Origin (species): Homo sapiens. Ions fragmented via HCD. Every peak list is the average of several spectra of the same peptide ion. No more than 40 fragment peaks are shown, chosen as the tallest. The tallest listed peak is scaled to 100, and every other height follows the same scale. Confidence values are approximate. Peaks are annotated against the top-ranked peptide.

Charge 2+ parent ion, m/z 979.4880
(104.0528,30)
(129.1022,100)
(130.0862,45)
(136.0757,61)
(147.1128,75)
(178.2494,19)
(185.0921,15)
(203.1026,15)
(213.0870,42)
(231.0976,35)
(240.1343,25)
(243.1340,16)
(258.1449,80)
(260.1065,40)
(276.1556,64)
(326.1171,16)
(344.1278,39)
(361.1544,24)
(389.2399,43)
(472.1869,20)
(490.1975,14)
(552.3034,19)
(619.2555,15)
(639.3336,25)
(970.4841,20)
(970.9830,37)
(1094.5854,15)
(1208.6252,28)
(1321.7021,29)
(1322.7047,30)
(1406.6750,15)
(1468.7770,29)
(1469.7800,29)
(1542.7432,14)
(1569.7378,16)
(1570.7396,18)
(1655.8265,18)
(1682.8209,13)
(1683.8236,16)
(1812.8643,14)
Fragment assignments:
129.10,y1-H2O
258.14,y2-H2O
147.11,y1
276.16,y2
136.08,Y immonium
130.09,y1-NH3
389.24,y3
213.09,b2-H2O
260.11,int. MQ
344.13,b3-H2O
970.98,p-NH3^2
231.10,b2
104.05,M immonium
1322.70,y11 iso1
1469.78,y12 iso1
1468.78,y12
1321.70,y11
1208.63,y10
639.33,y5
361.15,int. TMQ
472.19,b4-H2O
970.48,p-H2O^2
552.30,y4
1570.74,b13 iso1
1683.82,b14 iso1
243.13,int. LE
1569.74,b13
203.10,a2
619.26,b5-H2O
1406.68,b12
1094.59,y9
490.20,b4
1682.82,b14
ID: ETMQFLNDRLASYLEK
Match probability: 99%
Formula: C86H136N22O28S | Calculated mass: 1956.9615 Da | Intensity explained: 90% | Backbone bonds with an ion: 10 of 15 | Order not fixed by the main ion series: E1-T2, M3-Q4, D8-A11